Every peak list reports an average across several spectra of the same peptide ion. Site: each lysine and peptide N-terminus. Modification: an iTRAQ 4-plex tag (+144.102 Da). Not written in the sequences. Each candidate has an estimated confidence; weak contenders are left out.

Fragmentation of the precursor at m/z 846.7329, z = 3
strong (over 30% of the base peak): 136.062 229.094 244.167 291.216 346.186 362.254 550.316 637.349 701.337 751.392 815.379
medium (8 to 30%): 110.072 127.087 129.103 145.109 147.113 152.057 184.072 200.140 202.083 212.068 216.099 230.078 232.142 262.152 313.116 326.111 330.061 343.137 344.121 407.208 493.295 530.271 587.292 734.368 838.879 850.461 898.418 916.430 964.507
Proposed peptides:
#1 SNPSGNNTTNNTNNNVNSGMAK - 0.99
Explained intensity: 69%
Identified fragments: 291.216 [y1], 362.254 [y2], 493.295 [y3], 550.316 [y4], 637.349 [y5], 751.392 [y6], 850.461 [y7], 964.507 [y8], 232.142 [b1], 346.186 [b2], 530.271 [b4], 587.292 [b5], 701.337 [b6], 815.379 [b7], 916.430 [b8], 734.368 [y6-NH3], 898.418 [b8-H2O], 184.072 [internal-NS-H2O], 202.083 [internal-NS], 216.099 [internal-NT], 229.094 [internal-NN], 343.137 [internal-NNN], 145.109 [cleaved tag]

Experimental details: Species: Plasmodium falciparum. The spectra were recorded with HCD fragmentation.